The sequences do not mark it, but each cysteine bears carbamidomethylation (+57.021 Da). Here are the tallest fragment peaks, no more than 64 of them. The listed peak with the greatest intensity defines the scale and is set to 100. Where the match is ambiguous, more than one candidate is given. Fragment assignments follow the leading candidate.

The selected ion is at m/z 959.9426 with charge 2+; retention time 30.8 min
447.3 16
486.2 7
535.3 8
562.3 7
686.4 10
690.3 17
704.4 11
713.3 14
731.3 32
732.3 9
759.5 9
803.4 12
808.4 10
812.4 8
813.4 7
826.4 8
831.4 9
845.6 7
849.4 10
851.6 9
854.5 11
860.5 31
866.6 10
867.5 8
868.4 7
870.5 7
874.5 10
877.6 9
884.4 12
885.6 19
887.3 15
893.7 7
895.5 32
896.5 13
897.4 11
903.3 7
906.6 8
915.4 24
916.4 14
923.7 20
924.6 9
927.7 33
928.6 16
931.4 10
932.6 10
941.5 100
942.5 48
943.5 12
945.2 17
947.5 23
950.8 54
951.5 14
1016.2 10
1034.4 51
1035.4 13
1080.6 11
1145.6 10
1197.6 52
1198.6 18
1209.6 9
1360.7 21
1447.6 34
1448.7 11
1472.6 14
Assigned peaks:
447.3 → y5
562.3 → y6 +D
690.3 → y7 +Q
803.4 → y8 +L
860.5 → y9 +G
947.5 → y10 +S
1034.4 → y11 +S
1197.6 → y12 +Y
1360.7 → y13 +Y
1447.6 → y14 +S
885.6 → b8
1472.6 → b14
704.4 → b7-H2O
950.8 → precursor-H2O²⁺
1035.4 → y11 iso1
1198.6 → y12 iso1
1448.7 → y14 iso1
Suggested sequence: PSSSLSYYSSGLQDGAGSR
How sure: 99%
PTMs: none
Monoisotopic mass: 1917.8704 Da
Explained intensity: 37%
Backbone bonds with an ion: 10 of 18
Measured neutral mass: 1917.871 Da

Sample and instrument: Sample details: run type: standard; material: synthetic tryptic peptide pool. Spectra were recorded on Orbitrap Fusion ETD using CID fragmentation. The fragment scans are low resolution (about ±0.5 m/z). Source: synthetic peptides.